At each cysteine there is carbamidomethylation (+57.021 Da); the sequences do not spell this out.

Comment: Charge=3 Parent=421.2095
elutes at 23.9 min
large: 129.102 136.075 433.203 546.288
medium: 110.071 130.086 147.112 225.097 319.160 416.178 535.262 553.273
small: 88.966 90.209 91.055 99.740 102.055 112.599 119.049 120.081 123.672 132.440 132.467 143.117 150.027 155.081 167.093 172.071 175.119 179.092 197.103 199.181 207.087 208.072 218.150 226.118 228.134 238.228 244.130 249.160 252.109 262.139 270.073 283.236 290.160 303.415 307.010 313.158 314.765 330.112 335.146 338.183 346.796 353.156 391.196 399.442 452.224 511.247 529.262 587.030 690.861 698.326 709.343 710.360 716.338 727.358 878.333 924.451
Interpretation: LSHNTYLNGDK
Est. probability: 99%
Modified residues: none | Chemical formula: C54H84N16O19 | Calculated mass: 1260.6099 Da | Precursor error: -2.5 ppm | Bonds covered: 8 of 10 | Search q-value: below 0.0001 | Neutral mass: 1260.607 Da | Residues the ladder does not order: L1-H3
Peak labels: [(147.112, "y1+"), (262.139, "y2+"), (319.160, "y3+"), (433.203, "y4+"), (546.288, "y5+"), (709.343, "y6+"), (338.183, "b3+"), (452.224, "b4+"), (553.273, "b5+"), (716.338, "b6+"), (129.102, "y1-H2O+"), (130.086, "y1-NH3+"), (244.130, "y2-H2O+"), (416.178, "y4-NH3+"), (529.262, "y5-NH3+"), (535.262, "b5-H2O+"), (698.326, "b6-H2O+"), (172.071, "internal NG"), (197.103, "internal SH-CO"), (207.087, "internal SH-H2O"), (225.097, "internal SH"), (228.134, "internal LN"), (252.109, "internal HN"), (335.146, "internal HNT-H2O"), (353.156, "internal HNT"), (391.196, "internal YLN"), (110.071, "imm H"), (136.075, "imm Y")]

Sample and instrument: Origin (species): Schistosoma mansoni. Sample conditions: material: esophageal fragment of adult worm; time: adult, 45 days after mouse infection. Proteolysis was carried out with trypsin. Measured on Q Exactive HF.